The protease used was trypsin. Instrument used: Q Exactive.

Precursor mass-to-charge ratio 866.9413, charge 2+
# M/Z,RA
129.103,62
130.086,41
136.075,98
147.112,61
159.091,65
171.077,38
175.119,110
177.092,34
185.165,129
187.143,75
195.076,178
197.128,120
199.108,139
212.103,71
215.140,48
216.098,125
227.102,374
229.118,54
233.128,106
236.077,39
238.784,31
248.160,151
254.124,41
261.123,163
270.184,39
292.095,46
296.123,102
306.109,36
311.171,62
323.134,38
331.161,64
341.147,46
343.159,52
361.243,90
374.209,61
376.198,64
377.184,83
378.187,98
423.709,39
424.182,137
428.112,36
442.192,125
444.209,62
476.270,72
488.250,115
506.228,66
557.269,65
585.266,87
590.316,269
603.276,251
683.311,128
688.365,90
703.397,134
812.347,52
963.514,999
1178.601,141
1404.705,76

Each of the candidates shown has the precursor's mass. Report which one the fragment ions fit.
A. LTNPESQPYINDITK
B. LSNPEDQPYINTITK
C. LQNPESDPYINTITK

A, i.e. LTNPESQPYINDITK. b and y ion matches: 10 for A, 3 for B and 3 for C.

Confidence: almost certain
Peak labels:
mz,ion
963.514,y(8)
590.316,y(5)
603.276,internal-PYIND
248.160,y(2)
1178.601,y(10)
703.397,y(6)
442.192,internal-TNPE
197.128,b(2)-H2O
488.250,internal-PYIN
136.075,Y immonium
361.243,y(3)
1404.705,y(12)
187.143,a(2)
476.270,y(4)
506.228,internal-YIND
444.209,internal-NDIT
129.103,y(1)-H2O
311.171,b(3)-H2O
147.112,y(1)
374.209,internal-PYI
343.159,internal-IND
215.140,b(2)
341.147,internal-NPE
130.086,y(1)-NH3
323.134,internal-NPE-H2O